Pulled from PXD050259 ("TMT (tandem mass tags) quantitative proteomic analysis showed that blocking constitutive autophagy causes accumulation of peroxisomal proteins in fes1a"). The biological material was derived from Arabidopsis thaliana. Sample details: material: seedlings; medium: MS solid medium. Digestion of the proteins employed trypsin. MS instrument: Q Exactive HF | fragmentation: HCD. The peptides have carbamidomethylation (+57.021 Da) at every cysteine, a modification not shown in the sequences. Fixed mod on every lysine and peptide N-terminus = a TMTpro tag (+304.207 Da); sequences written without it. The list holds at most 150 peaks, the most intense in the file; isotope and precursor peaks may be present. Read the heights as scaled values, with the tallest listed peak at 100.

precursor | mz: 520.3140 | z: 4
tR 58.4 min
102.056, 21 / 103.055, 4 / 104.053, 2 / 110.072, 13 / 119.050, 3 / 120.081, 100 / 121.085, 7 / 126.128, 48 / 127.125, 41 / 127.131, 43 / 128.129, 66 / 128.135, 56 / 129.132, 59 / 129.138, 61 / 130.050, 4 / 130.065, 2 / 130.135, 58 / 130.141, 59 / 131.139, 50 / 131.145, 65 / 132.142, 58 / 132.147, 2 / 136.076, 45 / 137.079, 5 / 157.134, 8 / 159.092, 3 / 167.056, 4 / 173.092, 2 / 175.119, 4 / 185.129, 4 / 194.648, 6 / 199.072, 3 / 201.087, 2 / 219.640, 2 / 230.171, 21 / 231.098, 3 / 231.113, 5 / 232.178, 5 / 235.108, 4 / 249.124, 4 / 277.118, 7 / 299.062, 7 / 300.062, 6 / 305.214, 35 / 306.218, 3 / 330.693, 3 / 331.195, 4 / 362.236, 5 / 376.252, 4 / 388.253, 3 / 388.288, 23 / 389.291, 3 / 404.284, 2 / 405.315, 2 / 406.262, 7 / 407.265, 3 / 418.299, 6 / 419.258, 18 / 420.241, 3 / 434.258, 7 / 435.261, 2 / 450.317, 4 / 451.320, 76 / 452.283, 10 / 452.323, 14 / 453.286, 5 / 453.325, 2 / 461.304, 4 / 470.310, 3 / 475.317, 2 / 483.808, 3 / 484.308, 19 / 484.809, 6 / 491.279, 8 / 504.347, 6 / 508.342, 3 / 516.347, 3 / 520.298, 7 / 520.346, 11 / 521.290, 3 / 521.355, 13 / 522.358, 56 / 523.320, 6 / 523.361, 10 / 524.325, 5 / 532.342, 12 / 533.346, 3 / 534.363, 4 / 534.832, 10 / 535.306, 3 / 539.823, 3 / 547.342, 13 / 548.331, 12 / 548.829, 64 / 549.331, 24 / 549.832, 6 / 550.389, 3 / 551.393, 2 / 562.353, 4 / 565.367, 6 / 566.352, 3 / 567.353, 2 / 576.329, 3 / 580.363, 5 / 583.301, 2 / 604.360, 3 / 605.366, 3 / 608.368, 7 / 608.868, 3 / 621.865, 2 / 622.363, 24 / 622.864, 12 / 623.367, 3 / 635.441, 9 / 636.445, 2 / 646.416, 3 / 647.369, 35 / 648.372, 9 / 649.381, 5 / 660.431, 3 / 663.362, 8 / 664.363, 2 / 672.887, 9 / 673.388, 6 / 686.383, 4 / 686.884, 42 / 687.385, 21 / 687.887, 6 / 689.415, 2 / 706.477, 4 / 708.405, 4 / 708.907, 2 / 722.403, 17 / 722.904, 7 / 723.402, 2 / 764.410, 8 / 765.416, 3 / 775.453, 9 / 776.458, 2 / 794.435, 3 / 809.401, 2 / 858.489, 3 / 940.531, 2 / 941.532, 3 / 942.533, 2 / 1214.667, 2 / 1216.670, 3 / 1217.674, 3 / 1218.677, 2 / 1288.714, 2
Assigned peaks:
mz,ion
451.320,y1
522.358,y2
635.441,y3
706.477,y4
406.262,b1
535.306,b2
484.308,b3++
548.829,b4++
622.363,b5++
686.884,b6++
722.403,b7++
504.347,y2-H2O
539.823,b4-H2O++
157.134,int. AL-CO
173.092,int. EA-CO
185.129,int. AL
201.087,int. EA
249.124,int. EF-CO
277.118,int. EF
562.353,int. EK
102.056,E immonium
120.081,F immonium
305.214,intact tag
126.128,reporter ion
127.125,reporter ion
127.131,reporter ion
128.129,reporter ion
128.135,reporter ion
129.132,reporter ion
129.138,reporter ion
130.135,reporter ion
130.141,reporter ion
131.139,reporter ion
131.145,reporter ion
132.142,reporter ion
132.147,reporter ion
121.085,F immonium isotope
306.218,intact tag isotope
407.265,b1 isotope
452.323,y1 isotope
453.325,y1 2nd isotope
484.809,b3++ isotope
523.361,y2 isotope
549.331,b4++ isotope
549.832,b4++ 2nd isotope
622.864,b5++ isotope
623.367,b5++ 2nd isotope
636.445,y3 isotope
687.385,b6++ isotope
687.887,b6++ 2nd isotope
722.904,b7++ isotope
723.402,b7++ 2nd isotope
Match: TEKEFEALAK
Estimated probability: 99%
Molecular formula: C76[13C]21H159N15[15N]6O27; Error: +1.3 ppm; Precursor neutral mass: 2077.227 Da; Order not shown by the fragments: none